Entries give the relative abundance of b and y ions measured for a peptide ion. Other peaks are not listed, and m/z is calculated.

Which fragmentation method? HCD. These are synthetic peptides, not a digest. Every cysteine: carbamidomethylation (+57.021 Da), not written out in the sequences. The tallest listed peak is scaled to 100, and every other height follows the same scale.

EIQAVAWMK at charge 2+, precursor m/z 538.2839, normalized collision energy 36
• 147.113 — 50 = y1;
• 243.134 — 10 = b2;
• 278.153 — 94 = y2;
• 371.193 — 6 = b3;
• 442.230 — 2 = b4;
• 464.233 — 66 = y3;
• 535.270 — 100 = y4;
• 634.338 — 41 = y5;
• 705.375 — 60 = y6;
• 833.434 — 24 = y7

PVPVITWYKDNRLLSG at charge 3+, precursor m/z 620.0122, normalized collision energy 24
• 163.071 — 1 = y2;
• 197.128 — 26 = b2;
• 294.181 — 1 = b3;
• 393.250 — 1 = b4;
• 451.756 — 1 = y8^2;
• 506.334 — 1 = b5;
• 533.288 — 1 = y9^2;
• 626.328 — 1 = y10^2;
• 659.383 — 1 = y6;
• 676.852 — 2 = y11^2;
• 733.394 — 5 = y12^2;
• 774.410 — 1 = y7;
• 782.928 — 2 = y13^2;
• 831.454 — 100 = y14^2;
• 880.988 — 1 = y15^2;
• 902.505 — 1 = y8;
• 1065.569 — 1 = y9;
• 1251.648 — 1 = y10;
• 1352.696 — 1 = y11

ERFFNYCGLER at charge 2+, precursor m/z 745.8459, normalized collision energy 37
• 175.119 — 100 = y1;
• 286.151 — 29 = b2;
• 304.162 — 10 = y2;
• 417.246 — 5 = y3;
• 429.201 — 2 = b6^2;
• 433.219 — 4 = b3;
• 474.267 — 25 = y4;
• 580.288 — 6 = b4;
• 634.298 — 30 = y5;
• 681.325 — 53 = y10^2;
• 694.331 — 25 = b5;
• 797.361 — 39 = y6;
• 857.394 — 15 = b6;
• 911.404 — 51 = y7;
• 1017.425 — 7 = b7;
• 1058.472 — 48 = y8;
• 1074.446 — 33 = b8;
• 1187.530 — 14 = b9;
• 1205.541 — 51 = y9;
• 1316.573 — 16 = b10

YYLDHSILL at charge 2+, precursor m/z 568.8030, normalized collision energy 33
• 132.102 — 98 = y1;
• 245.186 — 71 = y2;
• 327.134 — 63 = b2;
• 692.304 — 26 = b5;
• 779.336 — 100 = b6;
• 810.472 — 31 = y7;
• 892.420 — 90 = b7;
• 1005.504 — 46 = b8

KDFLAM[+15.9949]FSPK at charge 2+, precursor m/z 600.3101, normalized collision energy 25
• 147.113 — 6 = y1;
• 244.129 — 35 = b2;
• 244.166 — 61 = y2;
• 331.198 — 15 = y3;
• 391.198 — 14 = b3;
• 435.215 — 1 = b7^2;
• 478.266 — 9 = y4;
• 478.731 — 2 = b8^2;
• 478.749 — 3 = y8^2;
• 504.282 — 15 = b4;
• 527.257 — 2 = b9^2;
• 536.263 — 1 = y9^2;
• 575.319 — 10 = b5;
• 625.301 — 16 = y5;
• 696.339 — 48 = y6;
• 722.354 — 6 = b6;
• 809.423 — 25 = y7;
• 869.423 — 8 = b7;
• 956.491 — 61 = y8;
• 1053.507 — 5 = b9;
• 1071.518 — 100 = y9